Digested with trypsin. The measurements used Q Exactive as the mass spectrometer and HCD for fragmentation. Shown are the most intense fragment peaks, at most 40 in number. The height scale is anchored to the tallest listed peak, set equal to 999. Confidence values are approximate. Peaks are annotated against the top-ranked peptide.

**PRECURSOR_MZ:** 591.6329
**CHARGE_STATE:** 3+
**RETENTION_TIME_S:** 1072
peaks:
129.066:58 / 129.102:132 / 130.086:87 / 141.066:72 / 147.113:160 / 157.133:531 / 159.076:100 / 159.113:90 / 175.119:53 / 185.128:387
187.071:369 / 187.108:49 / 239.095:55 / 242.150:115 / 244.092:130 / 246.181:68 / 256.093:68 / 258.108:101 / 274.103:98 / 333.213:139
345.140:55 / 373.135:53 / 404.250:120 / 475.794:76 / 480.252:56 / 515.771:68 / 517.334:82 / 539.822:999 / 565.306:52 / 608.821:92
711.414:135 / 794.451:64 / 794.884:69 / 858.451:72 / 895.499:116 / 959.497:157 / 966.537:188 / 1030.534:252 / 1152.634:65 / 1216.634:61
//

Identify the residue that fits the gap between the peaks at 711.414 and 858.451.
Here the gap is 147.037, a match for methionine (M) with oxidation with its residue mass of 147.035.

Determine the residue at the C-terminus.
K = lysine.

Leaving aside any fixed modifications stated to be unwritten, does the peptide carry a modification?
Yes, the peptide is modified: oxidation on M11.

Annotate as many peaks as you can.
int AG 129.066 | y1-H2O 129.102 | y1-NH3 130.086 | int AS-H2O 141.066 | y1 147.113 | a2 157.133 | int AS 159.076 | int SV-CO 159.113 | b2 185.128 | int GE 187.071 | int SV 187.108 | b3 242.150 | int GEG 244.092 | y2 246.181 | int GES-H2O 256.093 | int AGE 258.108 | int GES 274.103 | y3 333.213 | int GEGE 373.135 | y4 404.250 | y9++ 480.252 | y10++ 515.771 | y5 517.334 | y11++ 565.306 | y12++ 608.821 | y7 711.414 | y8-CH4SO 794.451 | y16++ 794.884 | y8 858.451 | y9-CH4SO 895.499 | y9 959.497 | y10-CH4SO 966.537 | y10 1030.534 | y12-CH4SO 1152.634 | y12 1216.634

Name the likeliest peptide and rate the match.
1. IAGEGESVATM[+15.9949]GHLASVK | almost certain, 99%